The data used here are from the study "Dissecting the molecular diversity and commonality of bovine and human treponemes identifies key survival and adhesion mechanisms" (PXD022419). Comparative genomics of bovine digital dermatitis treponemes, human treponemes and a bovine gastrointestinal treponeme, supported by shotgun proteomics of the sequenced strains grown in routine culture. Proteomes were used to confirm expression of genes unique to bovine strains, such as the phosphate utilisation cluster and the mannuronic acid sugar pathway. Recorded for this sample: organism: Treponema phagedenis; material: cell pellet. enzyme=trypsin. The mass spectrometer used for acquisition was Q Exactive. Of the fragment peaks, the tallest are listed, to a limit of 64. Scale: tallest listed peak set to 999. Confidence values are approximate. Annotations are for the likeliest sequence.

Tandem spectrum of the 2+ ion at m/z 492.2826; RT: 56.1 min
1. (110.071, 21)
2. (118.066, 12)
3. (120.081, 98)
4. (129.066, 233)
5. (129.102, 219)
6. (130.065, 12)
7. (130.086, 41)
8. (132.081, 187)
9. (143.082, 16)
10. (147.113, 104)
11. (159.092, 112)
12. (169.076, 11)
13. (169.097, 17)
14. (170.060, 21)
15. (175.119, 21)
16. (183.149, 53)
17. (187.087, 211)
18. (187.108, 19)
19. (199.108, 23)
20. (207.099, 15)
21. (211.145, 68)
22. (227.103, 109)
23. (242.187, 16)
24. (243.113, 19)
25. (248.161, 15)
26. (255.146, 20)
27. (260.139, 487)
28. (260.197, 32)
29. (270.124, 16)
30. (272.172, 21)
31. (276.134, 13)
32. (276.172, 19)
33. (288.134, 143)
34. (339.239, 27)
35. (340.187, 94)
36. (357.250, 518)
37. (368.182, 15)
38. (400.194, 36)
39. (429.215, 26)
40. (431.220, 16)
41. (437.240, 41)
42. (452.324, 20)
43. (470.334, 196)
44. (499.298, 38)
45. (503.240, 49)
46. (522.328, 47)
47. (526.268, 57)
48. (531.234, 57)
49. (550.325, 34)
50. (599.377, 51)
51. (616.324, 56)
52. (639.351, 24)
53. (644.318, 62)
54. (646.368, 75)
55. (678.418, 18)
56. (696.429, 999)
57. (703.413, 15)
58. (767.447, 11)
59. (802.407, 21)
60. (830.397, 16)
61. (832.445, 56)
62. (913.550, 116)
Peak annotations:
147.113 → y1 +K
260.197 → y2 +L
357.250 → y3 +P
470.334 → y4 +L
599.377 → y5 +E
696.429 → y6 +P
288.134 → b2 +TW
129.102 → y1-H2O
130.086 → y1-NH3
242.187 → y2-H2O
339.239 → y3-H2O
452.324 → y4-H2O
678.418 → y6-H2O
270.124 → b2-H2O
260.139 → a2
183.149 → internal LP-CO
199.108 → internal PE-CO
211.145 → internal LP
227.103 → internal PE
340.187 → internal PEL
437.240 → internal PELP
526.268 → internal WPEL
550.325 → internal PELPL
159.092 → imm(W)
Hits:
- TWPELPLK - 0.99
Chemical formula: C48H74N10O12
Monoisotopic mass: 982.5488 Da
Error: +1.9 ppm
Cleavages seen: 6 of 7
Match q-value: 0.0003
Likely co-fragmented peptide: RENMLWFQVPR, charge 3, m/z 492.59; its peaks: y1 175.119, y2 272.172, b3 400.194, y4 499.298, b4 531.234, b5 644.318, y5 646.368, b6 830.397, y6 832.445